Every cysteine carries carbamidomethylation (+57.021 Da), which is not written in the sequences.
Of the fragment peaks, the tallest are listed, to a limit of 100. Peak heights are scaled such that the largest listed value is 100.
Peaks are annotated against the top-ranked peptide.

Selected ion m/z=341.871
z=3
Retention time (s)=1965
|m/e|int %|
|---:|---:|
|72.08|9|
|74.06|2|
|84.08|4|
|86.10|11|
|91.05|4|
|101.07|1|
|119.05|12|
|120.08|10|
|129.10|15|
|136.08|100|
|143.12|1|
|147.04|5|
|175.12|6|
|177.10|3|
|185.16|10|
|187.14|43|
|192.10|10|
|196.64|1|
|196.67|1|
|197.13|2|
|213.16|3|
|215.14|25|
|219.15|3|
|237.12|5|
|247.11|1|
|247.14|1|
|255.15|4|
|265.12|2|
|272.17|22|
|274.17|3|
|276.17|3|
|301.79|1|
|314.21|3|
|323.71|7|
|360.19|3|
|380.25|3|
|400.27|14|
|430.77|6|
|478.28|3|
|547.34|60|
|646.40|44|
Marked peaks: y1 +R at 175.12, y2 +P at 272.17, y3 +K at 400.27, y4 +F at 547.34, y4^2 at 274.17, y5 +V at 646.40, y5^2 at 323.71, y6^2 +L at 380.25, y7^2 +T at 430.77, b2 +YT at 265.12, y2-NH3 at 255.15, b2-H2O at 247.11, b3-H2O at 360.19, a2 at 237.12, int LV-CO at 185.16, int TL-CO at 187.14, int TL-H2O at 197.13, int LV at 213.16, int TL at 215.14, int FK at 276.17, int TLV at 314.21, imm. V at 72.08, imm. T at 74.06, imm. K-NH3 at 84.08, imm. L/I at 86.10, imm. F at 120.08, imm. Y at 136.08
ID: YTLVFKPR
Estimated confidence: 99%
Runners-up: none
Mods: none; Matched intensity: 87%; Backbone bonds with an ion: 7 of 7; From protein: DNA replication licensing factor MCM7 (MCM7, A0A8S8ZTP9); Location: 190-197; Observed mass: 1022.591 Da; Order not fixed by the main ion series: none

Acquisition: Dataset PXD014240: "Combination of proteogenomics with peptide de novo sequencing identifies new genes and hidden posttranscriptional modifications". The sample is from Sordaria macrospora. The sample: strain: R19027 (wild type); genotype: wild type; genome: PRJNA391581; material: mycelium; time: 7 days; medium: BMM liquid medium; method: trypsin digestion, pH 8. For digestion, trypsin was used.